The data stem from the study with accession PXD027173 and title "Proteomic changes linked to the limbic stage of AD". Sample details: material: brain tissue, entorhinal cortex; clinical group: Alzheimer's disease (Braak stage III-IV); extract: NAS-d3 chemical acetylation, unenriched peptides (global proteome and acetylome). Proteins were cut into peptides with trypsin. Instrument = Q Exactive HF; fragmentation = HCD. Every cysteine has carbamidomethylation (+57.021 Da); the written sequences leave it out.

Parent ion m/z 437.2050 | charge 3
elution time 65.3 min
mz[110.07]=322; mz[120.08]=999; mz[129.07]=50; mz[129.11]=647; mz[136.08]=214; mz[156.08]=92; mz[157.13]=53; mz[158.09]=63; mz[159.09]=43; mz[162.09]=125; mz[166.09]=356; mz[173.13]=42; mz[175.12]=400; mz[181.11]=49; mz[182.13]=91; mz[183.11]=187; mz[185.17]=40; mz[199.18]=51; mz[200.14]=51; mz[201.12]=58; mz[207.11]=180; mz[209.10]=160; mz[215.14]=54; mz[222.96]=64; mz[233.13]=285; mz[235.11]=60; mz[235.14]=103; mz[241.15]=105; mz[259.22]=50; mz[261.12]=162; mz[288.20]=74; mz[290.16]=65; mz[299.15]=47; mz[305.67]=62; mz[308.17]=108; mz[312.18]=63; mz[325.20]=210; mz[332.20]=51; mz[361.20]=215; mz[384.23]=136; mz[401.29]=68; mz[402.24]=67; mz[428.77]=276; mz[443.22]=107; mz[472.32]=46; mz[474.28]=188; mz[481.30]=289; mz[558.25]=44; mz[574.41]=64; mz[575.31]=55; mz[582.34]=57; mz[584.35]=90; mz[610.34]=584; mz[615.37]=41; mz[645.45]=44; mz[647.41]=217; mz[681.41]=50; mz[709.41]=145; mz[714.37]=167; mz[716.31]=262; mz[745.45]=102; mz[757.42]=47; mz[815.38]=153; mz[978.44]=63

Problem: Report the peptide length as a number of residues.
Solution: Number of residues: 11.

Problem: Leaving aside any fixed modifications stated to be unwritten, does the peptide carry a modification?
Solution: No, nothing to report.

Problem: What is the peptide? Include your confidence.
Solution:
#1 FSPYVSADMHR [almost certain]

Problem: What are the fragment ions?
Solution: 175.12: y1+, 312.18: y2+, 443.22: y3+, 558.25: y4+, 716.31: y6+, 815.38: y7+, 978.44: y8+, 235.11: b2+, 158.09: y1-NH3+, 207.11: a2+, 110.07: Imm-H, 120.08: Imm-F, 136.08: Imm-Y